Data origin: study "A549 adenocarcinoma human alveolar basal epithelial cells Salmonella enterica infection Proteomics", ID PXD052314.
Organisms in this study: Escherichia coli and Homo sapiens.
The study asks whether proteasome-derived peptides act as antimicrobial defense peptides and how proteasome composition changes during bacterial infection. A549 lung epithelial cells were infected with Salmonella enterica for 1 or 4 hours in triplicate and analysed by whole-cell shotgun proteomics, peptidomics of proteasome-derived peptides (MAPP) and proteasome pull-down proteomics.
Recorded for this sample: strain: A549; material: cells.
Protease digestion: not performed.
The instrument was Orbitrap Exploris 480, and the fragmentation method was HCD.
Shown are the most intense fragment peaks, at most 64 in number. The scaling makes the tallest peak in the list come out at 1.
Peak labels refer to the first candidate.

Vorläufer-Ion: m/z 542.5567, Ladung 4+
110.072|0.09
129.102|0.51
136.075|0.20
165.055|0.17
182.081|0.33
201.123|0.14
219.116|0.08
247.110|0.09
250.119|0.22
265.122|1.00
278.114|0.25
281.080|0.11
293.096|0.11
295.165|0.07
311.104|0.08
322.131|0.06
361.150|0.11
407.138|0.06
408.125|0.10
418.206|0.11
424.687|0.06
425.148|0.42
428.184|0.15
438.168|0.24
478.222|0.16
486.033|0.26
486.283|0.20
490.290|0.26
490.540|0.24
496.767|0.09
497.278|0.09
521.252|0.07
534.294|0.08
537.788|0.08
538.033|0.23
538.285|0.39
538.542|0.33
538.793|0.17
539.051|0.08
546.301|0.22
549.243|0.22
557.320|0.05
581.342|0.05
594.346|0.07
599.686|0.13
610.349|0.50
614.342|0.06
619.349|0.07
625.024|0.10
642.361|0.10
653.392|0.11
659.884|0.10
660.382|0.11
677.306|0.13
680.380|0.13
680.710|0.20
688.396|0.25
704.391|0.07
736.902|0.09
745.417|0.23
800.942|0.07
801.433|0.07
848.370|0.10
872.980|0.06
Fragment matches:
m/z 136.075: imm(Y)
m/z 182.081: y1
m/z 295.165: y2
m/z 581.342: b15+++
m/z 625.024: b16+++
m/z 642.361: y16+++
m/z 680.380: y17+++
m/z 680.710: y17+++ M+1
m/z 704.391: y12++
Candidates, best first:
1. KNFEKLKKPRGETKGMIY: 0.90
Modifications: none | Calculated mass: 2166.1983 Da | Precursor error: -0.3 ppm | Explained intensity: 12% | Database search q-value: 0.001 | Organism: Homo sapiens | Neutral mass: 2166.198 Da